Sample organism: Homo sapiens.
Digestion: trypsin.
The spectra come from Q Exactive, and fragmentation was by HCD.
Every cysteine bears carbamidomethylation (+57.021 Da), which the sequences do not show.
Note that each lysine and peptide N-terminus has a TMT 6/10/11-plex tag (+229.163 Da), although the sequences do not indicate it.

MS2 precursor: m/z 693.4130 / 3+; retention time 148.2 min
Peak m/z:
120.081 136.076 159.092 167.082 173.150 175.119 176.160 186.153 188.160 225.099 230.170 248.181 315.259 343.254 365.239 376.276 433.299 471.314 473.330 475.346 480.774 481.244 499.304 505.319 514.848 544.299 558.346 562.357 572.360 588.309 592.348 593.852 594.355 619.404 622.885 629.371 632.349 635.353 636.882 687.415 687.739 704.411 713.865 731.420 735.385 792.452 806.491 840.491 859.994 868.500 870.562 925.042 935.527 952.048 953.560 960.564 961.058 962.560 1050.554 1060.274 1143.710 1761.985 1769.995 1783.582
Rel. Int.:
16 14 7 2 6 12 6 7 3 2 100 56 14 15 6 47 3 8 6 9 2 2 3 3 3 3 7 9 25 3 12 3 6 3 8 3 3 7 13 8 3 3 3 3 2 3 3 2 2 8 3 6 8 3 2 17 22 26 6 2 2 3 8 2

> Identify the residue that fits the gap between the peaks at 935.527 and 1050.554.
Delta = 115.027; match: aspartate (D) (residue mass 115.027).

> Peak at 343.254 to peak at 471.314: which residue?
They sit 128.060 apart, and that matches glutamine (Q) (residue mass 128.059).

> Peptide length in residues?
Residues: 12.

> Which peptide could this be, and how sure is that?
- IQSLKDEITSEK (99%)

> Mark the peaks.
ion	m/z
y(1)	376.276
y(2)	505.319
y(3)	592.348
y(5)	806.491
y(6)	935.527
y(7)	1050.554
y(8)^2	704.411
y(11)^2	868.500
b(1)	343.254
b(2)	471.314
b(3)	558.346
b(5)^2	514.848
b(6)	1143.710
b(6)^2	572.360
b(7)^2	636.882
y(11)-NH3^2	859.994
a(1)	315.259
p-H2O^3	687.415
p-NH3^3	687.739
whole tag	230.170

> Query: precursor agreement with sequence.
The calculated value is m/z 693.4153, and the resulting error is -3.2 ppm.

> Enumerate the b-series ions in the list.
b1, b2, b3, b5, b6 and b7.